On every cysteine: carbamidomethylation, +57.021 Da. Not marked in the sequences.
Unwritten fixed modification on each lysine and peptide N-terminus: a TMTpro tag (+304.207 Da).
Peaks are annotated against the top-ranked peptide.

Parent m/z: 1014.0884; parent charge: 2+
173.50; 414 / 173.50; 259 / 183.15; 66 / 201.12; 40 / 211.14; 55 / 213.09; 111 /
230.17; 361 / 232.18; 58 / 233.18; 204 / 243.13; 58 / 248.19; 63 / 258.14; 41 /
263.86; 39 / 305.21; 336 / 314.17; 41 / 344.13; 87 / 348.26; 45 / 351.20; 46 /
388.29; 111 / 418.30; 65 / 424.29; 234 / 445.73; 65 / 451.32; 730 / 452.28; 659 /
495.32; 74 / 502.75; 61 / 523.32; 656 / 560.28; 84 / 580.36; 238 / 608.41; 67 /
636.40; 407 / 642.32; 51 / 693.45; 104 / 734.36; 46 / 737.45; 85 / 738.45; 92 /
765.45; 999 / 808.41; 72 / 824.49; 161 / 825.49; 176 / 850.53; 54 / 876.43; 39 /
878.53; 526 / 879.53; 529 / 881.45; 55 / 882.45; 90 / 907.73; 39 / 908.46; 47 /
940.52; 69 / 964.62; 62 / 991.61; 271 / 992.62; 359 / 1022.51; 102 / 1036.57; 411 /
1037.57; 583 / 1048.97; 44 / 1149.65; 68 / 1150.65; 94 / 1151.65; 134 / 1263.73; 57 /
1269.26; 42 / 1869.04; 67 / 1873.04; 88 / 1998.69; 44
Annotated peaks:
451.32  y1
580.36  y2
693.45  y3
824.49  y4
1036.57  y6
1149.65  y7
452.28  b1
523.32  b2
636.40  b3
765.45  b4
878.53  b5
991.61  b6
424.29  a1
495.32  a2
608.41  a3
737.45  a4
850.53  a5
183.15  int LP-CO
211.14  int LP
213.09  int PD
243.13  int LE
314.17  int ALE
344.13  int PDM
305.21  tag ion
879.53  b5 isotope
1150.65  y7 isotope
1151.65  y7 2nd isotope
Proposed sequence: FALEILPDMLEK
Certainty: confident
Molecular formula: C82[13C]14H157N15[15N]4O25S
Mass error: -2.3 ppm
Backbone bonds with an ion: 10 of 11
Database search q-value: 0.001
From protein: Interleukin-1 receptor accessory protein-like 1 (Il1rapl1, P59824)
Taxon: Rattus norvegicus

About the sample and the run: The sample was taken from Rattus norvegicus. The sample: material: whole brain. The protease used was trypsin. The peptide ions were fragmented by HCD; the mass spectrometer was Orbitrap Fusion.